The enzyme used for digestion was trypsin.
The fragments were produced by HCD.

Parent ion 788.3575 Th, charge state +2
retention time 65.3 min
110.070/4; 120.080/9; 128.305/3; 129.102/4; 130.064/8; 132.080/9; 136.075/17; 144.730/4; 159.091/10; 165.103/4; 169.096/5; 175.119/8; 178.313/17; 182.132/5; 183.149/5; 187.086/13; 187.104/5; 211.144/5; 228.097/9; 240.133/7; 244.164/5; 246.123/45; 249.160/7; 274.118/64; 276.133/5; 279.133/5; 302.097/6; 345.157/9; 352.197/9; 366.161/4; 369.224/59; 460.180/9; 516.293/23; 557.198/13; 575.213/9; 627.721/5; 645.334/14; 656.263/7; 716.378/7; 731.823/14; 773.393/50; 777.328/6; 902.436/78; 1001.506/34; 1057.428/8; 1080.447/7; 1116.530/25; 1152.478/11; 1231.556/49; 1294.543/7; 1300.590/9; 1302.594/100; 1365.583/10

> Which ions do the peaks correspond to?
120.080 is immonium F, 159.091 is immonium W, 175.119 is y1, 246.123 is a2, 274.118 is b2, 302.097 is int(ADD), 345.157 is b3, 352.197 is y3-NH3, 369.224 is y3, 460.180 is b4, 516.293 is y4, 557.198 is b5-H2O, 575.213 is b5, 645.334 is y5, 656.263 is b6-H2O, 716.378 is y6, 773.393 is y7, 902.436 is y8, 1001.506 is y9, 1116.530 is y10, 1231.556 is y11, 1302.594 is y12

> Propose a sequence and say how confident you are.
* SWADDVEGAEFPPR (0.99)

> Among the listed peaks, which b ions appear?
b2, b3, b4 and b5.

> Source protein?
Eukaryotic translation initiation factor 3 subunit G (TIF35, A0A061ADG0, Rhodotorula toruloides), residues 6 to 19.

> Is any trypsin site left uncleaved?
There are none.

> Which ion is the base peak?
The m/z 1302.594 peak is y12, meaning the last 12 residues (ADDVEGAEFPPR), charge 1+.